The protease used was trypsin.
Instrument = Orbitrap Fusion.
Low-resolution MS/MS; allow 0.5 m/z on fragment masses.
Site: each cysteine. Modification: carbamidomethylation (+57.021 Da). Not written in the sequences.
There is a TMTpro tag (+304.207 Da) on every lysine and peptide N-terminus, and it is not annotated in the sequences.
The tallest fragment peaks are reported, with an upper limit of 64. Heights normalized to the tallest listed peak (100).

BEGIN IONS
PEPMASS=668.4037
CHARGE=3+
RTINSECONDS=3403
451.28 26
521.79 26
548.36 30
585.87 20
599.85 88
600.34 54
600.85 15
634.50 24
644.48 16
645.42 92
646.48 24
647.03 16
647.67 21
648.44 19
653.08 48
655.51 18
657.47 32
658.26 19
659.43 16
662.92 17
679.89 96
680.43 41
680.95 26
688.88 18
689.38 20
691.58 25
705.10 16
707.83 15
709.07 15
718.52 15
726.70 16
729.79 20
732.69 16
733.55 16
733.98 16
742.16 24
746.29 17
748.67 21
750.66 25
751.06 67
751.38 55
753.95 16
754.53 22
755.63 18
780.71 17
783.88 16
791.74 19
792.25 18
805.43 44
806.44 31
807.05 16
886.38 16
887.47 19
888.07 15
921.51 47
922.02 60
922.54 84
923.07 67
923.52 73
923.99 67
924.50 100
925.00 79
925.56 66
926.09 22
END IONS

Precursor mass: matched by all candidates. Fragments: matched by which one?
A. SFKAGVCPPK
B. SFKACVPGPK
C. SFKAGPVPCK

SFKAGVCPPK, listed as A.

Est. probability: 99%
Fragment ions:
- y1, 451.28
- y2, 548.36
- y3, 645.42
- y4, 805.43
- b6^2, 599.85
- b7^2, 679.89
- y3+i, 646.48